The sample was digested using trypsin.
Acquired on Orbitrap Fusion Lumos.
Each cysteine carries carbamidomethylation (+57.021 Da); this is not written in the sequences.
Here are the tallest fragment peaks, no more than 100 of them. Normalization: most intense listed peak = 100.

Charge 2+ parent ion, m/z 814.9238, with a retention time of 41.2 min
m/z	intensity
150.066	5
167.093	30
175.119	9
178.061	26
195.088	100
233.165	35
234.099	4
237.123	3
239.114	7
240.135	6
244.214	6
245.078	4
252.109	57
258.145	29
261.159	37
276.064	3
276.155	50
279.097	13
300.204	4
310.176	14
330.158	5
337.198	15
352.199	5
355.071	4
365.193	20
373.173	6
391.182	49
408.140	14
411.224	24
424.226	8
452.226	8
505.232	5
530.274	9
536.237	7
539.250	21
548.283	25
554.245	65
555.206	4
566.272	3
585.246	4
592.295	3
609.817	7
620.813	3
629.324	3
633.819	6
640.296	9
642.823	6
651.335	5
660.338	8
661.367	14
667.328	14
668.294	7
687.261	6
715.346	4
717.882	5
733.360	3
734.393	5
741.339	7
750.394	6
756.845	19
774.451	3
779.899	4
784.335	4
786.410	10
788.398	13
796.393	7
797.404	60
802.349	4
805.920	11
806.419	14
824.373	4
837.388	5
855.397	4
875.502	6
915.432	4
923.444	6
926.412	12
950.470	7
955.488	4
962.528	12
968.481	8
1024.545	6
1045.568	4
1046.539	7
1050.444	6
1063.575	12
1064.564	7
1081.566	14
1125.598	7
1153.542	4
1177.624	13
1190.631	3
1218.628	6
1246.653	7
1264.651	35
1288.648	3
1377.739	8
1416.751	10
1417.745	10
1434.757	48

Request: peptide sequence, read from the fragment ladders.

The precursor, m/z 814.9238 with charge state 2+, has neutral mass 1627.833 Da.

y fragments, read from the C-terminus, starting with one water and one proton (19.018):
y2 310.176: +291.158 = a mass that would fit K + Y
y3 411.224: +101.048 = T
y4 548.283: +137.059 = H
y5 661.367: +113.084 = L/I
y6 774.451: +113.084 = L/I
y7 875.502: +101.051 = T
y8 962.528: +87.026 = S
y9 1063.575: +101.047 = T
y10 1177.624: +114.049 = N
y11 1264.651: +87.027 = S
y12 1377.739: +113.088 = L/I
y13 1434.757: +57.018 = G
Beyond the last y ion, up to the whole peptide (MH+): 194.08 = a mass that would fit G + H

b ladder from the N-terminus, baseline proton = 1.007:
b2 195.088: +194.081 = a mass that would fit G + H
b3 252.109: +57.021 = G
b4 365.193: +113.084 = L/I
b5 452.226: +87.033 = S
b6 566.272: +114.046 = N
b? 855.397: +289.125 = an unresolved gap
b? 968.481: +113.084 = L/I
b? 1081.566: +113.085 = L/I
b? 1218.628: +137.062 = H
Subtracting water and the last b ion from MH+: 392.20 = an unresolved gap

Putting the steps together: [194.081]GLSNTSTLLHT[291.158]. This is not a full sequence. Each L may be isoleucine.

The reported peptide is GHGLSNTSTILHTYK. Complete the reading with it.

194.081 Da is GH, whose residues add up to 194.080.
291.158 Da is YK, whose residues add up to 291.158.
Peptide mass: 1627.832 Da (calculated).

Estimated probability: 99%
Assignments:
- a2, 167.093
- b2, 195.088
- b3-H2O, 234.099
- int HT, 239.114
- int GLS-H2O, 240.135
- b3, 252.109
- int GLS, 258.145
- y2, 310.176
- a4, 337.198
- int LHT, 352.199
- b4, 365.193
- y3, 411.224
- b5, 452.226
- y4-H2O, 530.274
- y4, 548.283
- b6, 566.272
- b12++, 609.817
- b13-H2O++, 651.335
- b13++, 660.338
- y5, 661.367
- y13++, 717.882
- b14-NH3++, 733.360
- y6, 774.451
- y14++, 786.410
- parent-H2O++, 805.920
- parent-NH3++, 806.419
- b9-H2O, 837.388
- b9, 855.397
- y7, 875.502
- b10-H2O, 950.470
- y8, 962.528
- b10, 968.481
- y9-H2O, 1045.568
- y9, 1063.575
- b11, 1081.566
- y10, 1177.624
- a12, 1190.631
- b12, 1218.628
- y11-H2O, 1246.653
- y11, 1264.651
- y12, 1377.739
- y13-H2O, 1416.751
- y13-NH3, 1417.745
- y13, 1434.757